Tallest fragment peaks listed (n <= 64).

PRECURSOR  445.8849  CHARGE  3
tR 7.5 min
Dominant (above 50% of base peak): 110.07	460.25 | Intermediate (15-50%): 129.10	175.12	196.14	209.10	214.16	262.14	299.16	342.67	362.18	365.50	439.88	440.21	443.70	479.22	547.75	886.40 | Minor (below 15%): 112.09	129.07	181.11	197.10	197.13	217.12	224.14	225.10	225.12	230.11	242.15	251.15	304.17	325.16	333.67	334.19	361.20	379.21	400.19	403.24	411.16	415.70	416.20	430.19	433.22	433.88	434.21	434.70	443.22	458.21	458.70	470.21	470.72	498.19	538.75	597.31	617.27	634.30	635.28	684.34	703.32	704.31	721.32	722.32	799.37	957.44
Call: QLHASDSHGVER [0.99]
Modifications: none
Calculated monoisotopic mass: 1334.6327 Da
Share of listed intensity explained: 81%
Backbone bonds with an ion: 10 of 11
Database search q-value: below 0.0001
Organism: Akkermansia muciniphila
Neutral mass: 1334.633 Da
Order taken from the database: Q1-L2
What each peak is: 460.25 -> y4, 110.07 -> immonium H, 440.21 -> precursor-17^3, 547.75 -> y10^2, 342.67 -> y6^2, 479.22 -> y9^2, 365.50 -> y10^3, 299.16 -> y5^2, 439.88 -> precursor-18^3, 886.40 -> y8, 443.70 -> y8^2, 362.18 -> b3-17, 209.10 -> int HA, 175.12 -> y1, 214.16 -> a2, 635.28 -> b6-17, 224.14 -> b2-18, 957.44 -> y9, 411.16 -> int HASD, 225.10 -> int SH, 181.11 -> int HA-28, 722.32 -> b7-17, 403.24 -> y3, 597.31 -> y5, 684.34 -> y6, 470.21 -> y9-18^2, 433.22 -> b4-17, 634.30 -> b6-18, 538.75 -> y10-18^2, 721.32 -> b7-18, 458.70 -> b9-17^2, 799.37 -> y7, 379.21 -> b3, 361.20 -> b3-18, 197.10 -> int SH-28, 458.21 -> b9-18^2, 251.15 -> int LH, 434.70 -> y8-18^2, 333.67 -> y6-18^2, 443.22 -> y4-17, 400.19 -> y7^2, 304.17 -> y2, 430.19 -> b8-17^2, 242.15 -> b2, 225.12 -> b2-17, 112.09 -> immonium R-17

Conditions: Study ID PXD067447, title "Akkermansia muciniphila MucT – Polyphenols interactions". The sample under study is from Akkermansia muciniphila ATCC BAA-835. Digestion enzyme: trypsin. Instrument: Orbitrap Exploris 480; fragmentation: HCD.